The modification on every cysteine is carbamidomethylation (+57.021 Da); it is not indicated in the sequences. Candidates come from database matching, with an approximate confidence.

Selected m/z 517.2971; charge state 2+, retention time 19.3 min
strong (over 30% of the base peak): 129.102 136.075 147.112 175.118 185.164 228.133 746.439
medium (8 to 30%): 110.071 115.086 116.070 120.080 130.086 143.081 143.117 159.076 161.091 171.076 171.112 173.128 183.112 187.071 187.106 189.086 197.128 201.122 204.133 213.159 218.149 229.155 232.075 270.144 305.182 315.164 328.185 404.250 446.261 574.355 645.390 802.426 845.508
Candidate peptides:
1. STVTAGIVSAK | 0.99
Molecular formula: C44H80N12O16
Calculated mass: 1032.5815 Da
Precursor mass error: -1.8 ppm
Intensity explained: 44%
Bonds covered: 8 of 10
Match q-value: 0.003
Cleavage: one end was not made by the enzyme
Identified fragments: y1 147.112; y2 218.149; y3 305.182; y4 404.250; y6 574.355; y7 645.390; y8 746.439; y9 845.508; b2 189.086; y1-H2O 129.102; y1-NH3 130.086; y2-NH3 201.122; b2-H2O 171.076; b3-H2O 270.144; a2 161.091

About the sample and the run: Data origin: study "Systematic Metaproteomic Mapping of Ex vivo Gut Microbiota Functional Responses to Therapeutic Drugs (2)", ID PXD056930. Experimental condition: organism: human gut metagenome; material: feces (ex vivo cultured gut microbiota). Proteins were digested with trypsin. These are HCD spectra acquired on Orbitrap Exploris 480.